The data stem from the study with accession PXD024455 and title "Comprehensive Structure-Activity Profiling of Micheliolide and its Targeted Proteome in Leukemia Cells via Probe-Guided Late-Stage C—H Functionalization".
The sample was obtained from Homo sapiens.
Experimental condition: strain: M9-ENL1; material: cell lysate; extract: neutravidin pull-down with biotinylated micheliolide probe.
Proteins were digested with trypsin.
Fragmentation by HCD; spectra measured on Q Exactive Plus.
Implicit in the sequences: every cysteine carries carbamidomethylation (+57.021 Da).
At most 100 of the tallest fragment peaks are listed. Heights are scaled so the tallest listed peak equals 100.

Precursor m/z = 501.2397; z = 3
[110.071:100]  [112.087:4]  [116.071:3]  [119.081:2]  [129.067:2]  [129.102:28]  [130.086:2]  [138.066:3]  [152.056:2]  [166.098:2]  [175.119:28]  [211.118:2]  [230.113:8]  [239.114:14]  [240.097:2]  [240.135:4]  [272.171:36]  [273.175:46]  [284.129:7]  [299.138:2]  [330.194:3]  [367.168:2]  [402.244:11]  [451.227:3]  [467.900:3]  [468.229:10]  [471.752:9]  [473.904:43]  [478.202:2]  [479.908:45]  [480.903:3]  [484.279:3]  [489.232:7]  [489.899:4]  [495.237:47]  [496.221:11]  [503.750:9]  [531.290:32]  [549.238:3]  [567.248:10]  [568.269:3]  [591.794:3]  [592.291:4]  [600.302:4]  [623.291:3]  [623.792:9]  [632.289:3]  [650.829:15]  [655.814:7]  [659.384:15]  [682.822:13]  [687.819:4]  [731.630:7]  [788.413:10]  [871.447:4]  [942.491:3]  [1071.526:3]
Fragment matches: 110.07 (Imm-H); 112.09 (Imm-R-NH3); 175.12 (y1); 211.12 (a2); 230.11 (internal TQ); 239.11 (b2); 240.10 (b4-NH3 2+); 284.13 (b5 2+); 330.19 (y5 2+); 367.17 (b3); 402.24 (y3); 468.23 (y7 2+); 471.75 (y8-CH4SO 2+); 478.20 (b4-H2O); 479.91 (prec-CH4SO 3+); 495.24 (prec-H2O 3+); 496.22 (b4); 503.75 (y8 2+); 531.29 (y4); 549.24 (b5-H2O); 567.25 (b5); 568.27 (y9 2+); 600.30 (y10-CH4SO 2+); 623.29 (y10-H2O 2+); 623.79 (y10-NH3 2+); 632.29 (y10 2+); 650.83 (y11-CH4SO 2+); 659.38 (y5); 682.82 (y11 2+); 788.41 (y6); 942.49 (y8-CH4SO)
Potential peptides:
1) HTQEAM(ox)EKENLR	99%
Chemical formula: C60H100N20O23S; Precursor mass error: -1.2 ppm; Matched intensity: 65%; Cleavages seen: 10 of 11; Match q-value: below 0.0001; From protein: Proto-oncogene vav (VAV1, P15498); Protein's organism: Homo sapiens; Precursor neutral mass: 1500.697 Da